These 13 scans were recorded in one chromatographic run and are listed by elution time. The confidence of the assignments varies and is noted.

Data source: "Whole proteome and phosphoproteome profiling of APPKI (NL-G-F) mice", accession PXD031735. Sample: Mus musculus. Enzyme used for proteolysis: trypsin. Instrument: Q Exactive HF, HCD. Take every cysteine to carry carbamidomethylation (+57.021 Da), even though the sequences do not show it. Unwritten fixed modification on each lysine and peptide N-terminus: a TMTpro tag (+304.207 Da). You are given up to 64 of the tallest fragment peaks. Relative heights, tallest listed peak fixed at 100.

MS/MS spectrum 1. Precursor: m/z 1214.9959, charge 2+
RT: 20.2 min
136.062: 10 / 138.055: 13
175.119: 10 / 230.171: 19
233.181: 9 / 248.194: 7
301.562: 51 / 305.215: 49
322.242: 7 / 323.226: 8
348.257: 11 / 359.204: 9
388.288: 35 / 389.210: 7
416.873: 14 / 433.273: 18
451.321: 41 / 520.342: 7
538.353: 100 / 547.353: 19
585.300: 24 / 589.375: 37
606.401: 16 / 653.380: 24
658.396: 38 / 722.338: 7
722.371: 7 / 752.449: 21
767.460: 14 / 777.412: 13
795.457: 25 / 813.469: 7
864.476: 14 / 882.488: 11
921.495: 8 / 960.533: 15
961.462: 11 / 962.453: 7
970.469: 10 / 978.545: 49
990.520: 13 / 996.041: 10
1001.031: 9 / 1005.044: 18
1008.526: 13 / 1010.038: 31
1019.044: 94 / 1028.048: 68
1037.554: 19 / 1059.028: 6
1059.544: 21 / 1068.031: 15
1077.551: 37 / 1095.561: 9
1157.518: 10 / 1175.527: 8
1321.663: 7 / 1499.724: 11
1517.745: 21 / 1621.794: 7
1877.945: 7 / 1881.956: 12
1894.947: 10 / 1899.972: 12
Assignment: QRS(ph)HS(ph)GS(ph)S(ph)PEVDSK
Estimated probability: 0.90
PTMs: phosphorylation on S3, phosphorylation on S5, phosphorylation on S7 and phosphorylation on S8 | Precursor error: +0.5 ppm | Explained intensity: 34% | Measured neutral mass: 2427.977 Da | Stretches of unproven order: S3-S8, P9-E10
Interpreted peaks:
305.215 → tag ion
433.273 → b1+
451.321 → y1+
520.342 → y2-H2O+
538.353 → y2+
589.375 → b2+
653.380 → y3+
658.396 → b3-H3PO4+
752.449 → y4+
795.457 → b4-H3PO4+
960.533 → y6-H2O+
962.453 → b5-H3PO4+
978.545 → y6+

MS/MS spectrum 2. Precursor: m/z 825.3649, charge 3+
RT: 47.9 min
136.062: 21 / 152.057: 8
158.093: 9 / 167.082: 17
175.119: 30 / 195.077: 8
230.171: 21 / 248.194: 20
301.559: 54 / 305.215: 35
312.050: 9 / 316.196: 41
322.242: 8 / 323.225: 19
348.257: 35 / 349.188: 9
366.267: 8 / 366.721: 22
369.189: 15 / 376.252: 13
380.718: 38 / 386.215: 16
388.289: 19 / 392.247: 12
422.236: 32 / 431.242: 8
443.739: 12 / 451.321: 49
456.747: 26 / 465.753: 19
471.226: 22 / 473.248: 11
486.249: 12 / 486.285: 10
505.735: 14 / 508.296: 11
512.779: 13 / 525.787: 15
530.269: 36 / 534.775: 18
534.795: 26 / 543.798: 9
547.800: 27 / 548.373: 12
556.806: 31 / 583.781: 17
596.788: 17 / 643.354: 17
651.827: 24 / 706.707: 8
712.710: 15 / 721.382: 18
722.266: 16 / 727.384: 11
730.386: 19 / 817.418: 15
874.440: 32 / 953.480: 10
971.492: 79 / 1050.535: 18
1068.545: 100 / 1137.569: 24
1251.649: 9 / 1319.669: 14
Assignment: RTS(ph)ETS(ph)IS(ph)PPGSSIGSPNR
Estimated probability: 0.45
Next best: RTS(ph)ET(ph)SIS(ph)PPGSSIGSPNR (prob. 0.40); RT(ph)SETS(ph)IS(ph)PPGSSIGSPNR (prob. 0.05); RT(ph)SET(ph)SIS(ph)PPGSSIGSPNR (prob. 0.05)
Measured neutral mass: 2473.073 Da
Interpreted peaks (first sequence):
158.093 → y1-NH3+
175.119 → y1+
305.215 → tag ion
316.196 → b3-H3PO4++
369.189 → y3-NH3+
380.718 → b4-H3PO4++
386.215 → y3+
431.242 → b5-H3PO4++
471.226 → b5-H2O++
473.248 → y4+
486.249 → y10++
530.269 → y5+
534.775 → y11++
643.354 → y6+
730.386 → y7+
817.418 → y8+
874.440 → y9+
953.480 → y10-H2O+
971.492 → y10+
1050.535 → y11-H2O+
1068.545 → y11+
1137.569 → y12-H3PO4+

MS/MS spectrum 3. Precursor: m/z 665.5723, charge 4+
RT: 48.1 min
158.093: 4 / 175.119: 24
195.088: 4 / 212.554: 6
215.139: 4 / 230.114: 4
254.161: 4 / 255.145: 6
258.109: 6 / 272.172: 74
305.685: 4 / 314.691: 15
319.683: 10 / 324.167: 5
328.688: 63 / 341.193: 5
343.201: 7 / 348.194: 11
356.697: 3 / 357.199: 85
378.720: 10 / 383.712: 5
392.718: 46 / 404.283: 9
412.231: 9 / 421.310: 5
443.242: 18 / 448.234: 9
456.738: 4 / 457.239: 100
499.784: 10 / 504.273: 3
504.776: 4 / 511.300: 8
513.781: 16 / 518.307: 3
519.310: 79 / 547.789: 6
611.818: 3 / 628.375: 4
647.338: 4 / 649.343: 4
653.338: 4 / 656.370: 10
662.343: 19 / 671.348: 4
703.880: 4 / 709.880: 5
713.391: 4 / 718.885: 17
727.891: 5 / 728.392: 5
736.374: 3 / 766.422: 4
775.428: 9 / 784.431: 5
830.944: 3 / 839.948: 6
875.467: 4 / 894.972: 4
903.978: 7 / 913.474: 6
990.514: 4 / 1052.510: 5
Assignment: VDHGAEIITQSPSRSS(ph)VAS(ph)PR selected as M+1
Estimated probability: 0.35
Next best: VDHGAEIITQSPSRS(ph)SVAS(ph)PR selected as M+1 (prob. 0.25); VDHGAEIITQSPS(ph)RSSVAS(ph)PR selected as M+1 (prob. 0.20); VDHGAEIITQS(ph)PSRSSVAS(ph)PR selected as M+1 (prob. 0.10)
Measured neutral mass: 2658.260 Da (M+1 peak)
Interpreted peaks (first sequence):
158.093 → y1-NH3+
175.119 → y1+
195.088 → HG internal
215.139 → IT internal
230.114 → TQ internal
254.161 → y2-H2O+
255.145 → y2-NH3+
258.109 → GAE internal
272.172 → y2+
319.683 → b3-H2O++
328.688 → b3++
341.193 → y3-H3PO4+
348.194 → b4-H2O++
357.199 → b4++
383.712 → b5-H2O++
392.718 → b5++
404.283 → b1+
412.231 → y4-H3PO4+
448.234 → b6-H2O++
457.239 → b6++
504.776 → b7-H2O++
511.300 → y5-H3PO4+
513.781 → b7++
519.310 → b2+
628.375 → a3+
656.370 → b3+
713.391 → b4+
728.392 → b11++
766.422 → b5-H2O+
784.431 → b5+
913.474 → b6+

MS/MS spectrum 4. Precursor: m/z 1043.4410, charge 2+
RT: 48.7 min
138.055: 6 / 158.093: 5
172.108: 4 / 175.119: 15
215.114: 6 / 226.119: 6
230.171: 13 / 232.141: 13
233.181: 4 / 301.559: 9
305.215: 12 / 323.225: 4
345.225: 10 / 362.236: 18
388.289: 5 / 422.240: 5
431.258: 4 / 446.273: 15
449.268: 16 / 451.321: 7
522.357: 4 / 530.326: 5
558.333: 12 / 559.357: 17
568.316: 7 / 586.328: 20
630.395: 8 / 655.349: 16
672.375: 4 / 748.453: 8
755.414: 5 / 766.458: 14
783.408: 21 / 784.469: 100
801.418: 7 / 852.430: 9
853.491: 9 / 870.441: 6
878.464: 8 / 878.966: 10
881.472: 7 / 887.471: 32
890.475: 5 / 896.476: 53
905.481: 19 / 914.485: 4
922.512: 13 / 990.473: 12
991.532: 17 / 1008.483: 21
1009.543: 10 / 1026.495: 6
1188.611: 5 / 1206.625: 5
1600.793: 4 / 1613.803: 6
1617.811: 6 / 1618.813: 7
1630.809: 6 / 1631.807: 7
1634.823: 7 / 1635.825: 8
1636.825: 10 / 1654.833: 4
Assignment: GSHSQS(ph)S(ph)S(ph)PGALTLGR
Estimated probability: 0.85
Next best: GSHS(ph)QSS(ph)S(ph)PGALTLGR (prob. 0.15)
PTMs: phosphorylation on S6, phosphorylation on S7 and phosphorylation on S8 | Precursor error: +0.9 ppm | Explained intensity: 48% | Measured neutral mass: 2084.867 Da | Stretches of unproven order: S4-Q5, P9-G10
Interpreted peaks (first sequence):
158.093 → y1-NH3+
175.119 → y1+
215.114 → y2-NH3+
226.119 → PGA internal
232.141 → y2+
305.215 → tag ion
345.225 → y3+
362.236 → b1+
431.258 → b2-H2O+
446.273 → y4+
449.268 → b2+
558.333 → a3+
559.357 → y5+
568.316 → b3-H2O+
586.328 → b3+
630.395 → y6+
655.349 → b4-H2O+
766.458 → y8-H2O+
783.408 → b5-H2O+
784.469 → y8+
801.418 → b5+
853.491 → y9-H3PO4+
870.441 → b6-H3PO4+

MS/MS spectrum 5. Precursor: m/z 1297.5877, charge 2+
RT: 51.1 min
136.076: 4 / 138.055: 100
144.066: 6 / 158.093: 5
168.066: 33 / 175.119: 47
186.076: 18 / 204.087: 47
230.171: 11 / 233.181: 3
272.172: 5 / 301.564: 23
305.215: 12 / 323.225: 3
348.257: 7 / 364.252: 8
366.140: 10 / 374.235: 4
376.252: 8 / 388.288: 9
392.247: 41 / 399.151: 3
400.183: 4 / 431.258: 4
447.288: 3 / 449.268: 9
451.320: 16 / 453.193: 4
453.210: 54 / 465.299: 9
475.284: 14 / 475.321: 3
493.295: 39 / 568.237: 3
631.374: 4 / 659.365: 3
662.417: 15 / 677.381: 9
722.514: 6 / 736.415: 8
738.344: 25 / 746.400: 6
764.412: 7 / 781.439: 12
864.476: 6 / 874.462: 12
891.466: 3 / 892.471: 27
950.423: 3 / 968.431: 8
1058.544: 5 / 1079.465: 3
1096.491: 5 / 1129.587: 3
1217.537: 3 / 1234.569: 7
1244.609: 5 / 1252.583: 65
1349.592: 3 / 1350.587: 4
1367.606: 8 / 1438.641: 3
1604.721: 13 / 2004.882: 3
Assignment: STPSSQPS(ph)AN(deam)GVQTEGLDYDR
Estimated probability: 0.90
PTMs: phosphorylation on S8 and deamidation on N10 | Precursor error: +4.0 ppm | Explained intensity: 56% | Measured neutral mass: 2593.161 Da | Stretches of unproven order: P3-S4, P7-S8, G11-V12, T14-E15, G16-L17, Y19-D20
Interpreted peaks:
136.076 → imm Y
158.093 → y1-NH3+
175.119 → y1+
305.215 → tag ion
364.252 → a1+
392.247 → b1+
400.183 → PSSQ internal
453.210 → y3+
465.299 → a2+
475.284 → b2-H2O+
493.295 → b2+
568.237 → y4+
659.365 → b4-H2O+
677.381 → b4+
736.415 → a5+
738.344 → y6+
746.400 → b5-H2O+
764.412 → b5+
864.476 → a6+
874.462 → b6-H2O+
892.471 → b6+
950.423 → y8-H2O+
968.431 → y8+
1058.544 → b8-H3PO4+
1079.465 → y9-NH3+
1096.491 → y9+
1129.587 → b9-H3PO4+
1234.569 → y11-H2O+
1244.609 → b10-H3PO4+
1252.583 → y11+
1349.592 → y12-H2O+
1350.587 → y12-NH3+
1367.606 → y12+
1438.641 → y13+
1604.721 → y15-H3PO4+

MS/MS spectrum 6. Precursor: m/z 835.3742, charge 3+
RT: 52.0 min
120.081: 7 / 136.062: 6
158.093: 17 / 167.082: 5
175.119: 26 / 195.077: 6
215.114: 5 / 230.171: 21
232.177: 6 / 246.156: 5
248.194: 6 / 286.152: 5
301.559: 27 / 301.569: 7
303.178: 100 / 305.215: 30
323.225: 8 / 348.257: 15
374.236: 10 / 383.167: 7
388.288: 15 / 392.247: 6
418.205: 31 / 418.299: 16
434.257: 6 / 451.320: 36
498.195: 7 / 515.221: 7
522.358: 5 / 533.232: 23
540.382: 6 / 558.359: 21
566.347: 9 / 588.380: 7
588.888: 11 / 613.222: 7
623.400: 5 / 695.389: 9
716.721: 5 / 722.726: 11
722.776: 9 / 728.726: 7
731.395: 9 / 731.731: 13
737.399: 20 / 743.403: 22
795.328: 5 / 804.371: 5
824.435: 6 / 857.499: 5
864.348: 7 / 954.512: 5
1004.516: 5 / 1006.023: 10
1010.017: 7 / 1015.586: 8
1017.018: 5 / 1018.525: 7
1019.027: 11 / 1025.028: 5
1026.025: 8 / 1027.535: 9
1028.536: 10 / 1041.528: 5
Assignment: LTRKS(ph)ST(ph)S(ph)FDDDAGR
Estimated probability: 0.30
Next best: LTRKS(ph)S(ph)TS(ph)FDDDAGR (prob. 0.25); LT(ph)RKSST(ph)S(ph)FDDDAGR (prob. 0.20); LT(ph)RKSS(ph)TS(ph)FDDDAGR (prob. 0.10)
Measured neutral mass: 2503.101 Da
Interpreted peaks (first sequence):
120.081 → imm F
158.093 → y1-NH3+
175.119 → y1+
215.114 → y2-NH3+
286.152 → y3-NH3+
303.178 → y3+
305.215 → tag ion
418.205 → y4+
418.299 → b1+
515.221 → y5-H2O+
533.232 → y5+
588.888 → b5-H3PO4++
795.328 → y7+
864.348 → y8-H3PO4+

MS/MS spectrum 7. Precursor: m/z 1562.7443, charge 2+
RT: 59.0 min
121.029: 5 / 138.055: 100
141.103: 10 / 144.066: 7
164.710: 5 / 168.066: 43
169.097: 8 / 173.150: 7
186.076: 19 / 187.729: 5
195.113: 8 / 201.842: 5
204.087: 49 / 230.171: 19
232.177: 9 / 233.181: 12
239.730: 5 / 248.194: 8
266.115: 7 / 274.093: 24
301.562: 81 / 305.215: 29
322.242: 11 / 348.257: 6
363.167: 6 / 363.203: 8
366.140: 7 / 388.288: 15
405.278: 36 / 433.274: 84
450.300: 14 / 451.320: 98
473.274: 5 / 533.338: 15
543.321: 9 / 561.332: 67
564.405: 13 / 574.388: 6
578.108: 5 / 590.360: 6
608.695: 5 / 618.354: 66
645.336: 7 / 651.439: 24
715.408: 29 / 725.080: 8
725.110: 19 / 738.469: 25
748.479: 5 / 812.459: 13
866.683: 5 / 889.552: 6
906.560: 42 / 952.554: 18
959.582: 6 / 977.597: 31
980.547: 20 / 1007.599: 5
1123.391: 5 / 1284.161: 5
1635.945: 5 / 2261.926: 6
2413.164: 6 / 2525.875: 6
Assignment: QQGPPPAPANDS(ph)DNEEDAPASSLK selected as M+1
Estimated probability: 0.95
PTMs: phosphorylation on S12 | Explained intensity: 53% | Measured neutral mass: 3123.474 Da (M+1 peak) | Stretches of unproven order: P6-A7, P8-D17, P19-A20
Interpreted peaks:
141.103 → PA-CO internal
169.097 → PA internal
195.113 → PP internal
305.215 → tag ion
363.203 → PPPA internal
405.278 → a1+
433.274 → b1+
451.320 → y1+
533.338 → a2+
543.321 → b2-H2O+
561.332 → b2+
564.405 → y2+
590.360 → a3+
618.354 → b3+
651.439 → y3+
715.408 → b4+
738.469 → y4+
812.459 → b5+
906.560 → y6+
952.554 → a7+
959.582 → y7-H2O+
977.597 → y7+
980.547 → b7+

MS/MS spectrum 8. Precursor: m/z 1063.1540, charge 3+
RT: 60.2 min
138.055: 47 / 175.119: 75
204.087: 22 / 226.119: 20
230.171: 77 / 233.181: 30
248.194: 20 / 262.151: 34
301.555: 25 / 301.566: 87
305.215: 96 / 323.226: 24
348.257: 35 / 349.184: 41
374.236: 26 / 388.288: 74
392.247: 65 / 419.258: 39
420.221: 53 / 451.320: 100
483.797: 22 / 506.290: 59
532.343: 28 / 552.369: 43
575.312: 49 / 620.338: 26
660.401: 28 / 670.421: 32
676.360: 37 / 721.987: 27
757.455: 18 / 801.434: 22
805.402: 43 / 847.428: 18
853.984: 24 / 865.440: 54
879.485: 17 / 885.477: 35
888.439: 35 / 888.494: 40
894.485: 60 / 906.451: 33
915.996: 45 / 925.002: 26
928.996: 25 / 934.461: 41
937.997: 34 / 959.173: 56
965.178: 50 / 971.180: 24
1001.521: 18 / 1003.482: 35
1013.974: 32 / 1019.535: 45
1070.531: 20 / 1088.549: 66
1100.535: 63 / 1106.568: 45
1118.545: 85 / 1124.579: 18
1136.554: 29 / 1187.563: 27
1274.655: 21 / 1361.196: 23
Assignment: SNSTET(ph)LSPAKS(ph)PSS(ph)STGSIASSR
Estimated probability: 0.35
Next best: SNSTET(ph)LSPAKS(ph)PSSS(ph)TGSIASSR (prob. 0.20); SNSTET(ph)LSPAKS(ph)PSSST(ph)GSIASSR (prob. 0.20); SNSTETLS(ph)PAKS(ph)PSS(ph)STGSIASSR (prob. 0.05); none of these (prob. 0.20)
Measured neutral mass: 3186.440 Da
Interpreted peaks (first sequence):
175.119 → y1+
262.151 → y2+
305.215 → tag ion
349.184 → y3+
392.247 → b1+
420.221 → y4+
506.290 → b2+
575.312 → b3-H2O+
620.338 → y6+
676.360 → b4-H2O+
805.402 → b5-H2O+
847.428 → y9-H2O+
853.984 → b11-H3PO4++
865.440 → y9+
906.451 → b6-H3PO4+
934.461 → y10-H3PO4+
1019.535 → b7-H3PO4+
1106.568 → b8-H3PO4+
1118.545 → y12-H3PO4+
1274.655 → b10-H3PO4+

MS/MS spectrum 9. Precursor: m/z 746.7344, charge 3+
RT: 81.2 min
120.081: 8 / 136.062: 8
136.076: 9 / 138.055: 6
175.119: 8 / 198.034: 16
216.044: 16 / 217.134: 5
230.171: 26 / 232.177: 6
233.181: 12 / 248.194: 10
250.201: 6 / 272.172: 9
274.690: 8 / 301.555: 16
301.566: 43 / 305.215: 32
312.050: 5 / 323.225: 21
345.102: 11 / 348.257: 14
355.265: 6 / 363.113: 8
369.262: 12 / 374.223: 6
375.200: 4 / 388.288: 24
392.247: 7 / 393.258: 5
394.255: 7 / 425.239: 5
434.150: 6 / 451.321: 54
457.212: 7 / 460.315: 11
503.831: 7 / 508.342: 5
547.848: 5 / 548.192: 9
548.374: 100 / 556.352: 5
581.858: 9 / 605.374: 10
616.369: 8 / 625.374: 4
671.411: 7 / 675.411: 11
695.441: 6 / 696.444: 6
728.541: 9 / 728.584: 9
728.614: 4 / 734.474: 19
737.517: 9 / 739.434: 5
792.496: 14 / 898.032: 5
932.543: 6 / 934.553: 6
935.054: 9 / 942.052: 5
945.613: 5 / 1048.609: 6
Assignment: KIS(ph)SSSS(ph)PFPK selected as M+1
Estimated probability: 0.40
Next best: KIS(ph)SSS(ph)SPFPK selected as M+1 (prob. 0.10); KIS(ph)SS(ph)SSPFPK selected as M+1 (prob. 0.10); none of these (prob. 0.40)
Measured neutral mass: 2237.181 Da (M+1 peak)
Interpreted peaks (first sequence):
120.081 → imm F
274.690 → y2++
305.215 → tag ion
369.262 → b1++
451.321 → y1+
460.315 → b3-H3PO4++
503.831 → b4-H3PO4++
548.374 → y2+
695.441 → y3+
696.444 → y3+ isotope
737.517 → b1+
792.496 → y4+

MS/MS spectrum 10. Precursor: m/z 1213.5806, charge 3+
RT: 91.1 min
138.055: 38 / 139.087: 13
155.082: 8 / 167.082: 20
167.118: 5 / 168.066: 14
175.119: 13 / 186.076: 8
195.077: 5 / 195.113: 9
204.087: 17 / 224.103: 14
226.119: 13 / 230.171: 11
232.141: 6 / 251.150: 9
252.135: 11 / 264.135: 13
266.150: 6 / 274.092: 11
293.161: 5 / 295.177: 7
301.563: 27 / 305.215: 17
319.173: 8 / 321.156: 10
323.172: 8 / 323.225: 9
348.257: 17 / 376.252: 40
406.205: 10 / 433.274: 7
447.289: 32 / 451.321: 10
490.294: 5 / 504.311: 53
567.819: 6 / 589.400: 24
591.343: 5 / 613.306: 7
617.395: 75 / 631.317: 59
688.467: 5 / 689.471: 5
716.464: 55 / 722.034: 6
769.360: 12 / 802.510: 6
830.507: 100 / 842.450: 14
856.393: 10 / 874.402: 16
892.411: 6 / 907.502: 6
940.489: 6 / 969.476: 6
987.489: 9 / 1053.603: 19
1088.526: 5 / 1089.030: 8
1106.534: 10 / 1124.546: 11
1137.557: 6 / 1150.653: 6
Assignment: AAGLVNPGS(ph)PPPPTQQNQYIHISSS(ph)PQSSGR selected as M+2
Estimated probability: 0.65
Next best: AAGLVNPGS(ph)PPPPTQQNQYIHIS(ph)SSPQSSGR selected as M+2 (prob. 0.15); AAGLVNPGS(ph)PPPPTQQNQYIHISS(ph)SPQSSGR selected as M+2 (prob. 0.10); AAGLVNPGSPPPPTQQNQY(ph)IHISSS(ph)PQSSGR selected as M+2 (prob. 0.05)
Measured neutral mass: 3637.720 Da (M+2 peak)
Interpreted peaks (first sequence):
155.082 → PG internal
167.118 → PP-CO internal
175.119 → y1+
195.113 → PP internal
226.119 → PQ internal
232.141 → y2+
251.150 → IH internal
305.215 → tag ion
319.173 → y3+
348.257 → a1+
376.252 → b1+
406.205 → y4+
447.289 → b2+
504.311 → b3+
589.400 → a4+
613.306 → y6-H2O+
617.395 → b4+
631.317 → y6+
688.467 → a5+
689.471 → a5+ isotope
716.464 → b5+
802.510 → a6+
830.507 → b6+
874.402 → y9-H3PO4+
987.489 → y10-H3PO4+
1053.603 → b9-H3PO4+
1124.546 → y11-H3PO4+
1150.653 → b10-H3PO4+

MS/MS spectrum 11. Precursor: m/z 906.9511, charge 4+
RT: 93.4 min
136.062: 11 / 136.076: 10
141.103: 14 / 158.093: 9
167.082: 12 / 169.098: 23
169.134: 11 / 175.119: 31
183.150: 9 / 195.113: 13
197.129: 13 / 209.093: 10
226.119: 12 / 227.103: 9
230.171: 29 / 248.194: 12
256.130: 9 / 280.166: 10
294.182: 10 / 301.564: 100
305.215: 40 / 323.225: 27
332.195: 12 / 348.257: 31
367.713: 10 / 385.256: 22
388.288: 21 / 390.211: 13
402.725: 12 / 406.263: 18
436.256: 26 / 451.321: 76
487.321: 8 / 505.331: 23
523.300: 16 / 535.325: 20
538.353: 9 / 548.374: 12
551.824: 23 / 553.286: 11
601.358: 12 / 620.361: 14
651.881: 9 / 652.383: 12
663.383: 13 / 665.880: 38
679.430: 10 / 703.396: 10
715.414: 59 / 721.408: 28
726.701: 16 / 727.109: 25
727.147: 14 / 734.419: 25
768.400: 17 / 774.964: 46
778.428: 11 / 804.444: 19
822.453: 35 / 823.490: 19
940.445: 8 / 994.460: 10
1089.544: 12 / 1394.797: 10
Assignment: MVQAS(ph)SQSLLPPAQDRPRSPVPSAFSDQSR selected as M+1
Estimated probability: 0.20
Next best: MVQASS(ph)QSLLPPAQ(deam)DRPRSPVPSAFSDQSR (prob. 0.20); MVQASS(ph)QSLLPPAQDRPRSPVPSAFSDQSR selected as M+1 (prob. 0.10); none of these (prob. 0.50)
Measured neutral mass: 3623.775 Da (M+1 peak)
Interpreted peaks (first sequence):
158.093 → y1-NH3+
175.119 → y1+
305.215 → tag ion
390.211 → y3+
436.256 → b1+
535.325 → b2+
663.383 → b3+
734.419 → b4+
994.460 → y9+
1089.544 → y20-NH3++

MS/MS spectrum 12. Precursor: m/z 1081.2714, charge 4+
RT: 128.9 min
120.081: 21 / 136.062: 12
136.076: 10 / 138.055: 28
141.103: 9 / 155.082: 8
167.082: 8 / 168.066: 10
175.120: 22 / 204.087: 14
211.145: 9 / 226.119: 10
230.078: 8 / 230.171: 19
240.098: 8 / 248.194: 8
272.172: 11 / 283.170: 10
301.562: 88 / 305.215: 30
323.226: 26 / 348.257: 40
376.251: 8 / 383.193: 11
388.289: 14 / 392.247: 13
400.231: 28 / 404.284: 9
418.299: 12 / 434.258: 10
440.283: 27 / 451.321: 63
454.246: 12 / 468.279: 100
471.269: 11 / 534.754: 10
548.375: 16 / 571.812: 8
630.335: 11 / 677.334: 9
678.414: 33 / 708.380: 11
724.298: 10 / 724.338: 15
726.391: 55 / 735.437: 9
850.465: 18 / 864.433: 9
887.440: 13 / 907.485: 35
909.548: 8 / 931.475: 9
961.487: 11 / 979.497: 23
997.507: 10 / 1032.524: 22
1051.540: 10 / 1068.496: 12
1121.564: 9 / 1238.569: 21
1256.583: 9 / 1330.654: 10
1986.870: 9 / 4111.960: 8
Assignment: YPLGDGCSTLLADVLQTHNTVFQEHAAPSS(ph)PGTAPAGR selected as M+2
Estimated probability: 0.60
Next best: YPLGDGCSTLLADVLQTHNTVFQEHAAPS(ph)SPGTAPAGR selected as M+2 (prob. 0.20); none of these (prob. 0.20)
Measured neutral mass: 4321.056 Da (M+2 peak)
Interpreted peaks (first sequence):
120.081 → imm F
136.076 → imm Y
175.120 → y1+
226.119 → PAG internal
230.078 → GDG internal
305.215 → tag ion
383.193 → PLGD internal
400.231 → y4+
440.283 → a1+
454.246 → y5-NH3+
468.279 → b1+
471.269 → y5+
678.414 → b3+
708.380 → y8-H2O+
726.391 → y8+
735.437 → b4+
850.465 → b5+
907.485 → b6+
979.497 → y11-H3PO4+
1121.564 → y13-H3PO4+

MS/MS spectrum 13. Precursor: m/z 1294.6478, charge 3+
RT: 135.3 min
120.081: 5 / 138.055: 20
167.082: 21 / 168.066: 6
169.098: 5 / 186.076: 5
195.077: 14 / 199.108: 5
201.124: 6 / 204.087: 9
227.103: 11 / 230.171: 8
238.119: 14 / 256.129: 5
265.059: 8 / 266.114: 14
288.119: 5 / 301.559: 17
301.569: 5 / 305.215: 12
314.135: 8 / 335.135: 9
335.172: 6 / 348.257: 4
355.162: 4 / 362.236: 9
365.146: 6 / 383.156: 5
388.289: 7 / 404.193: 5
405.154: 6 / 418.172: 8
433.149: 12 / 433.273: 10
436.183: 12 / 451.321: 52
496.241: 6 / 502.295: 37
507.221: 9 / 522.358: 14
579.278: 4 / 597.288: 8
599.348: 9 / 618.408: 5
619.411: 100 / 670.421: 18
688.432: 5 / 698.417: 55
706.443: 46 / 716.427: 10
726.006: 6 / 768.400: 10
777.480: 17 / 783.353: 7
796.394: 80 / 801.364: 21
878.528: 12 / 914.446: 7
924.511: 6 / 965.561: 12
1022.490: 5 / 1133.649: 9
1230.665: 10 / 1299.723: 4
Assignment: GAS(ph)PVPESSLTADLLSVDAFAAPS(ph)PASTASPAK selected as M+1
Estimated probability: 0.60
Next best: GAS(ph)PVPES(ph)SLTADLLSVDAFAAPSPASTASPAK selected as M+1 (prob. 0.10); GAS(ph)PVPESS(ph)LTADLLSVDAFAAPSPASTASPAK selected as M+1 (prob. 0.10); GAS(ph)PVPESSLTADLLS(ph)VDAFAAPSPASTASPAK selected as M+1 (prob. 0.05); none of these (prob. 0.15)
Measured neutral mass: 3880.922 Da (M+1 peak)
Interpreted peaks (first sequence):
120.081 → imm F
169.098 → AP internal
199.108 → PE-CO internal
201.124 → SL internal
227.103 → PE internal
238.119 → PAS-H2O internal
256.129 → PAS internal
265.059 → S(ph)P internal
288.119 → TAD internal
305.215 → tag ion
314.135 → PES internal
362.236 → b1+
433.149 → APS(ph)P internal
433.273 → b2+
451.321 → y1+
502.295 → b3-H3PO4+
522.358 → y2+
597.288 → PVPESS internal
599.348 → b4-H3PO4+
619.411 → y3+
688.432 → y4-H2O+
698.417 → b5-H3PO4+
706.443 → y4+
768.400 → a5+
777.480 → y5+
796.394 → b5+
878.528 → y6+
924.511 → b7-H3PO4+
965.561 → y7+
1022.490 → b7+
1133.649 → y9+
1299.723 → y11-H3PO4+